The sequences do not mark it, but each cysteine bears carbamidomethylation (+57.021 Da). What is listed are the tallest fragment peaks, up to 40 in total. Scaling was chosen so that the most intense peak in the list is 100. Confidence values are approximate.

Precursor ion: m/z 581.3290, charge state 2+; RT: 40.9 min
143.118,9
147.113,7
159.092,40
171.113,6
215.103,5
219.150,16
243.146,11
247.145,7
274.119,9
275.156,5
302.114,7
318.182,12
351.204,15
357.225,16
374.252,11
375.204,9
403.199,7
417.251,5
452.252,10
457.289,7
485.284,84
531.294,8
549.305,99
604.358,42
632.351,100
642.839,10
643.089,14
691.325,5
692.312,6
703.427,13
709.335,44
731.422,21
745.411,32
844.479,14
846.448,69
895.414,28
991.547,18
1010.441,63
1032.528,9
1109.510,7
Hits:
  AVFVLGDAELK (prob. 0.90)
Mods: none
Chemical formula: C54H88N12O16
Theoretical neutral mass: 1160.6441 Da
Precursor mass error: -0.6 ppm
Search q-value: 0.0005
Precursor neutral mass: 1160.643 Da
Order taken from the database: A1-V2, L5-L10
Fragment matches:
143.118,9 a2
147.113,7 y1
159.092,40 unassigned
171.113,6 b2
215.103,5 unassigned
219.150,16 unassigned
243.146,11 unassigned
247.145,7 unassigned
274.119,9 unassigned
275.156,5 unassigned
302.114,7 unassigned
318.182,12 b3
351.204,15 unassigned
357.225,16 unassigned
374.252,11 unassigned
375.204,9 unassigned
403.199,7 unassigned
417.251,5 b4
452.252,10 unassigned
457.289,7 unassigned
485.284,84 unassigned
531.294,8 unassigned
549.305,99 unassigned
604.358,42 unassigned
632.351,100 unassigned
642.839,10 unassigned
643.089,14 unassigned
691.325,5 unassigned
692.312,6 unassigned
703.427,13 unassigned
709.335,44 unassigned
731.422,21 unassigned
745.411,32 y7
844.479,14 y8
846.448,69 unassigned
895.414,28 unassigned
991.547,18 y9
1010.441,63 unassigned
1032.528,9 unassigned
1109.510,7 unassigned
Apparently also in the isolation window: RSIQFVDWCPTGFK, 3+, precursor 580.96. Ions: y3 351.204, b3 357.225, y4 452.252, b4 485.284, y5 549.305, b5 632.351, y6 709.335, b6 731.422, b7 846.448, y7 895.414, y8 1010.441, b8 1032.528, y9 1109.510

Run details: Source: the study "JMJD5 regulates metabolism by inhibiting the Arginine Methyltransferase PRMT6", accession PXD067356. The study covers Homo sapiens and Mus musculus. Recorded for this sample: genotype: JMJD5 catalytically dead mutant. Digestion was done with trypsin. Instrument: Orbitrap Fusion Lumos; fragmentation: HCD.